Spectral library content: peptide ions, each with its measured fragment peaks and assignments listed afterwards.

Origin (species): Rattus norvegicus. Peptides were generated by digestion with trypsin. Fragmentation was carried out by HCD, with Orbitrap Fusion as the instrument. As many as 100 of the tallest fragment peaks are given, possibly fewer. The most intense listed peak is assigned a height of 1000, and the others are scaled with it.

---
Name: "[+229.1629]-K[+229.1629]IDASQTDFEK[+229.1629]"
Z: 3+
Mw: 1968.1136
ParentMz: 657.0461
MZ: [120.081,173.150,175.156,176.159,186.153,188.159,217.082,218.150,219.147,221.160,229.167,230.170,230.176,235.108,247.197,248.181,258.145,277.118,280.220,294.218,313.244,329.182,330.271,333.189,336.762,350.760,359.250,359.273,359.765,372.282,375.273,376.276,407.772,408.273,429.304,429.794,430.300,432.312,433.309,443.792,473.310,478.303,486.815,487.308,495.822,505.319,528.335,537.340,542.333,542.388,543.385,551.337,559.433,586.376,587.428,587.864,592.856,601.861,623.382,637.362,650.368,651.042,652.387,659.374,660.422,661.420,700.513,718.911,728.451,732.458,732.909,749.402,750.385,767.414,797.429,815.539,868.461,870.482,886.576,897.493,898.995,906.002,908.005,943.543,944.542,945.612,955.599,973.607,979.494,996.522,1073.673,1083.552,1101.666,1154.587,1159.614,1160.613,1162.624,1269.615,1317.741,1382.699]
intensity: [65,29,18,32,32,38,17,15,17,24,17,494,24,34,37,31,14,16,122,92,21,21,14,19,101,43,14,29,17,73,15,263,75,1000,38,31,36,31,39,104,122,58,18,182,136,170,33,188,22,16,18,145,23,17,91,36,34,38,15,25,56,33,302,307,46,49,19,21,15,15,24,15,14,147,20,179,125,17,51,31,30,67,74,14,16,43,14,65,46,20,22,46,25,91,20,25,21,23,49,33]
label: ["immonium F",null,null,null,null,null,"int. TD",null,null,null,null,"intact tag",null,null,null,null,null,"int. FE",null,"b1++",null,null,null,null,null,"b2++","y1-NH3",null,null,null,null,"y1",null,"b3++",null,null,null,null,null,"b4++",null,"b5-H2O++",null,"b5++",null,"y2",null,null,"b6-H2O++",null,null,"b6++","a1",null,"b1",null,"b7-H2O++","b7++",null,null,"b8-H2O++","prec-H2O+++","y3","b8++",null,null,"b2",null,null,null,"b9++","y4-H2O","y4-NH3","y4","b10++","b3","y5",null,"b4",null,null,null,null,null,null,"a5","b5-H2O","b5","y6-NH3","y6","a6","y7","b6","y8",null,null,null,"y9","b8","y10"]
Conf.: firm

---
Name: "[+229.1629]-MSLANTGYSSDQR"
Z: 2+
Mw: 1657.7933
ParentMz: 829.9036
MZ: [136.076,154.061,157.061,157.108,158.092,171.088,173.128,173.150,175.119,176.160,181.600,186.087,186.153,188.160,193.097,198.087,201.123,216.098,225.134,226.082,226.119,227.102,230.170,243.145,244.093,244.129,248.181,251.114,252.098,255.109,267.156,268.140,269.124,272.088,273.120,285.167,286.151,295.140,303.177,307.103,311.187,313.150,313.162,333.216,338.146,346.706,361.211,366.141,376.276,384.151,391.161,401.177,415.226,418.232,420.248,430.232,448.243,461.255,463.308,471.183,488.210,515.321,530.315,532.329,533.332,560.324,561.327,592.269,604.369,632.363,649.372,659.392,701.385,718.412,746.406,748.440,755.331,790.436,812.352,819.459,820.897,835.470,847.453,886.460,887.449,904.474,913.399,925.494,1010.414,1027.441,1039.542,1067.539,1098.477,1211.566,1298.593,1356.624,1429.633,1500.673,1501.673,1504.674]
intensity: [139,48,23,35,80,21,50,47,280,34,20,21,58,73,32,24,28,47,29,26,54,36,807,17,35,19,43,26,65,17,55,95,82,26,23,68,213,21,1000,18,23,20,19,158,18,18,269,30,50,35,21,27,31,17,128,71,368,21,32,17,22,27,17,34,152,43,227,30,41,188,37,31,23,33,147,22,24,21,45,42,20,49,50,27,26,81,33,22,38,37,54,22,47,19,55,29,21,23,49,47]
label: ["immonium Y",null,null,"y1-H2O","y1-NH3",null,"int. SL-CO",null,"y1",null,null,"int. AN",null,null,null,"int. NT-H2O","int. SL","int. NT",null,null,null,null,"intact tag",null,"int. DQ",null,null,null,null,"int. NTG-H2O",null,null,null,null,"int. NTG","y2-H2O","y2-NH3",null,"y2",null,null,null,null,"a1",null,null,"b1",null,null,null,null,"y3-NH3",null,null,"a2","b2-H2O","b2",null,null,null,"y4-NH3",null,null,null,"a3",null,"b3","y5","a4","b4",null,null,null,"a5","b5",null,"y6",null,"y7","a6","prec-H2O++",null,"b6","b7-H2O","b7-NH3","b7","y8",null,"y9-NH3","y9","a8","b8","y10","y11","y12","b11",null,null,null,null]
Conf.: firm